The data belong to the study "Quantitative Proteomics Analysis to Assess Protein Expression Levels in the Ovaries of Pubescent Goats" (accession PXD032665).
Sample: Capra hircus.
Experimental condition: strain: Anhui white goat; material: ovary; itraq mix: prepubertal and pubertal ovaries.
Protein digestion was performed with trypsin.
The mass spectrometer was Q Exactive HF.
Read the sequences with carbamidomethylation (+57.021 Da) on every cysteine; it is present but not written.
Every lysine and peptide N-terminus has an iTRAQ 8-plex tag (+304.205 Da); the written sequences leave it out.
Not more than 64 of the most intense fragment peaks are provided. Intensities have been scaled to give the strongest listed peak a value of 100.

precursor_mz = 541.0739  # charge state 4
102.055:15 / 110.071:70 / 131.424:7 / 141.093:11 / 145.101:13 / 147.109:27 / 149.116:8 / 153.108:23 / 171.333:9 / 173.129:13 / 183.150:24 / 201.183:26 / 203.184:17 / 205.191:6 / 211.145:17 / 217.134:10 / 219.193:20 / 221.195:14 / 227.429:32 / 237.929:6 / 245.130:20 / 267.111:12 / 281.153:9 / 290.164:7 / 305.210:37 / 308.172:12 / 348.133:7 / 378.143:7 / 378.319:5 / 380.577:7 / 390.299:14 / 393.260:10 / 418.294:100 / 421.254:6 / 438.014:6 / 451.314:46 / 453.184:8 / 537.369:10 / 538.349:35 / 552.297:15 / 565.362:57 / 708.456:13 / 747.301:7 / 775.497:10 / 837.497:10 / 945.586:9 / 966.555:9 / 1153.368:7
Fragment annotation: 102.06 is immonium E, 110.07 is immonium H, 183.15 is internal PL-CO, 211.15 is internal PL, 305.21 is tag ion, 308.17 is internal GLH, 390.30 is a1, 418.29 is b1, 421.25 is internal LGLH, 451.31 is y1, 537.37 is a2, 538.35 is y2, 552.30 is y7++, 565.36 is b2, 708.46 is y4, 775.50 is b4, 837.50 is y5, 966.56 is y6
Putative peptide: IFPLLGLHEEGLSK (99%)
Monoisotopic mass: 2160.2768 Da
Matched intensity: 58%
Bonds covered: 9 of 13
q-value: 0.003
Neutral mass: 2160.266 Da